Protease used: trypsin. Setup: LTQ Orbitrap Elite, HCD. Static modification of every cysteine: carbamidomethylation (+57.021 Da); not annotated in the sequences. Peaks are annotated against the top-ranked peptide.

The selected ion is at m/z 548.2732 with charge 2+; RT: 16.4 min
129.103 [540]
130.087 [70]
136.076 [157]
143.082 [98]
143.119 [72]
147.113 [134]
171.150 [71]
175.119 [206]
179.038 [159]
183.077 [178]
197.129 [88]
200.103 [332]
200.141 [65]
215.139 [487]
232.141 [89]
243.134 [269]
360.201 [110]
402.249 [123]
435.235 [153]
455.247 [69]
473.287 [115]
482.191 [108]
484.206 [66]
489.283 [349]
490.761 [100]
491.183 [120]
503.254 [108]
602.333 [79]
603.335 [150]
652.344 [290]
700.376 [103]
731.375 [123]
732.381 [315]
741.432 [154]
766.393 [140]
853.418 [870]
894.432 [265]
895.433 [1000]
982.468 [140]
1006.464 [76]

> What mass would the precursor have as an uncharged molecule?
Using (m/z − 1.00728) × 2, the mass is 1094.532 Da.

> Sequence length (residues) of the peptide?
Peptide length = 10 residues.

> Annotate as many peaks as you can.
y1 = 175.12 | y2 = 232.14 | y4 = 402.25 | y5 = 489.28 | y6 = 652.34 | y7 = 766.39 | y8 = 853.42 | y9 = 982.47 | b2 = 243.13 | a2 = 215.14 | Imm-Y = 136.08

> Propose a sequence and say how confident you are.
LESNYSAVGR
Confidence in the match: 99%
Not ruled out: none